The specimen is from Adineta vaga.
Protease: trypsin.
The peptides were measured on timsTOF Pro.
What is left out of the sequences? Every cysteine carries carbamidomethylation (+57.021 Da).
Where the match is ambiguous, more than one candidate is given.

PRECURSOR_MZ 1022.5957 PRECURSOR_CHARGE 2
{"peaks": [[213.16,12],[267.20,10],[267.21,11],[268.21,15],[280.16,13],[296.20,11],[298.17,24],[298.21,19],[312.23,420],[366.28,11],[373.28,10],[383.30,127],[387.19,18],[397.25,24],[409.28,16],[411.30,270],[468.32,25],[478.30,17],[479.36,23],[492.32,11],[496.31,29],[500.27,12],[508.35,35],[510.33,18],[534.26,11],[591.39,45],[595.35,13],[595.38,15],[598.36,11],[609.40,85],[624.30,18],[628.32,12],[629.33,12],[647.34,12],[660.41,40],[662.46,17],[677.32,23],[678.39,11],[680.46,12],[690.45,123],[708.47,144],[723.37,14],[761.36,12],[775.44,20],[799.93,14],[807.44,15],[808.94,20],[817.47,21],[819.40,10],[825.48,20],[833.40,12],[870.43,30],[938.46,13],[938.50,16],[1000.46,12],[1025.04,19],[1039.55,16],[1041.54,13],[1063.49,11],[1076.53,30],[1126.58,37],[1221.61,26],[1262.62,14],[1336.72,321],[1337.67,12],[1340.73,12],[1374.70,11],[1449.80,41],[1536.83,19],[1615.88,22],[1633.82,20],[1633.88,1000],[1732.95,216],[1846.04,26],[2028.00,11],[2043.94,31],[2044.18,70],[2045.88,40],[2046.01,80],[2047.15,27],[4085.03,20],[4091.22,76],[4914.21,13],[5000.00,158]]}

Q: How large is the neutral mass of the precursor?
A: Mass (neutral) 2043.177 Da, computed as (m/z − 1.00728) × 2.

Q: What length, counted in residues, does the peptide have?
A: Residue count: 18.

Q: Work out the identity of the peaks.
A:
373.28: y3+
660.41: y5+
775.44: y6+
938.50: y7+
1039.55: y8+
1126.58: y9+
1336.72: y11+
1449.80: y12+
1536.83: y13+
1633.88: y14+
1732.95: y15+
1846.04: y16+
312.23: b3+
411.30: b4+
508.35: b5+
595.38: b6+
708.47: b7+
1615.88: y14-H2O+
690.45: b7-H2O+
383.30: a4+
2044.18: parent+
213.16: int. VL
280.16: int. PSL-H2O
298.17: int. PSL
397.25: int. LVPS
409.28: int. VLVP
595.35: int. PSLPLS
677.32: int. PLSTYD

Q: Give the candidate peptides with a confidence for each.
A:
  VVLVPSLPLSTYDTWIIK, confident, 99%
Probably co-isolated: LDSALFDATELFVDYAQK (2+, m/z 1023.52): b4+ 387.19, b5+ 500.27, y5+ 624.30, b6+ 647.34, y6+ 723.37, y7+ 870.43, b10+ 1063.49